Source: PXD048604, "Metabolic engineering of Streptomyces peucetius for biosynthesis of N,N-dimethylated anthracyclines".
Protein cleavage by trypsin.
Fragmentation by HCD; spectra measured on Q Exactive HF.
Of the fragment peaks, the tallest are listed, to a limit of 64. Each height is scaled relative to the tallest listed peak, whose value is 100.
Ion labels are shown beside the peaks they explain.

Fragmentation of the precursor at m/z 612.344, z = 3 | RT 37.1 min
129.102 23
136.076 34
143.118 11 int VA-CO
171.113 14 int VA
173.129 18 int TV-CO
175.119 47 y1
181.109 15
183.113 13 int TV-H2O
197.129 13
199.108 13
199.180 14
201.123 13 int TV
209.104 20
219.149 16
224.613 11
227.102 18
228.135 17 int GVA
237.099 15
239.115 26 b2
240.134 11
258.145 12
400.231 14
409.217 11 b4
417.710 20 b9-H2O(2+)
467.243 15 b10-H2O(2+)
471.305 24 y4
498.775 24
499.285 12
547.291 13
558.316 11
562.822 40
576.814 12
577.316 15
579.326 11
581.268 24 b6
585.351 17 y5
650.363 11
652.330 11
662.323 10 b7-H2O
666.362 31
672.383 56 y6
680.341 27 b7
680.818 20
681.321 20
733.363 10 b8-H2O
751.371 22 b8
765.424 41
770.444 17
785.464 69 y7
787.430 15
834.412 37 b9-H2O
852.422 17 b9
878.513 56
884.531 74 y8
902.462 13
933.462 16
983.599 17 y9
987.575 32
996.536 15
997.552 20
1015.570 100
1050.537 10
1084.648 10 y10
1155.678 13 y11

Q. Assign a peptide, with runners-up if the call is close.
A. HTVADGVATVVISNPAKR - 0.99

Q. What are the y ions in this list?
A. y1, y4, y5, y6, y7, y8, y9, y10 and y11.

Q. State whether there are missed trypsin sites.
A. 1 found, after K17.

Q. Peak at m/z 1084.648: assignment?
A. The ion y10 accounts for m/z 1084.648: the last 10 residues (TVVISNPAKR), charge 1+.

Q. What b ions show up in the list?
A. b2, b4, b6, b7, b8 and b9.